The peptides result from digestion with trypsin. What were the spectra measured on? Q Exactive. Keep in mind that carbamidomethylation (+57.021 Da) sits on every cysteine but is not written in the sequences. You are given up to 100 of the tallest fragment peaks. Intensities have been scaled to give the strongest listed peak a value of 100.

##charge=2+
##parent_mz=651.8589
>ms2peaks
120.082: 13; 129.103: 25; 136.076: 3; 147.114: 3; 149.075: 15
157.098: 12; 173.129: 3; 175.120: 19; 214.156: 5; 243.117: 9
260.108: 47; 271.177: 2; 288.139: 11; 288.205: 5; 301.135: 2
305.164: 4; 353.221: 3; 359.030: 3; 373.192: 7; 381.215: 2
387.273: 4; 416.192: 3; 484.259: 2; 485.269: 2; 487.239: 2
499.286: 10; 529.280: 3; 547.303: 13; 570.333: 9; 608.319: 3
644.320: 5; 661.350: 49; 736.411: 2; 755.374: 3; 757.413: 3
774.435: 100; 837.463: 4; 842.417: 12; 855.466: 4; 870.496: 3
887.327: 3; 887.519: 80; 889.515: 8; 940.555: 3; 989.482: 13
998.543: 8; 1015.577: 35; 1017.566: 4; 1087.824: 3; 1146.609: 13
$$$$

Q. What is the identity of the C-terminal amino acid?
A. Arginine, symbol R.

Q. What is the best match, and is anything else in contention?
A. GVMQILNCVIR (confidence 99%)

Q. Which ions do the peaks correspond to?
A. 175.120 y1 +R, 288.205 y2 +I, 387.273 y3 +V, 547.303 y4 +C, 661.350 y5 +N, 774.435 y6 +L, 887.519 y7 +I, 1015.577 y8 +Q, 1146.609 y9 +M, 157.098 b2 +GV, 288.139 b3 +M, 529.280 b5 +QI, 271.177 y2-NH3, 644.320 y5-NH3, 757.413 y6-NH3, 870.496 y7-NH3, 998.543 y8-NH3, 129.103 a2, 260.108 int MQ, 373.192 int MQI, 487.239 int LNCV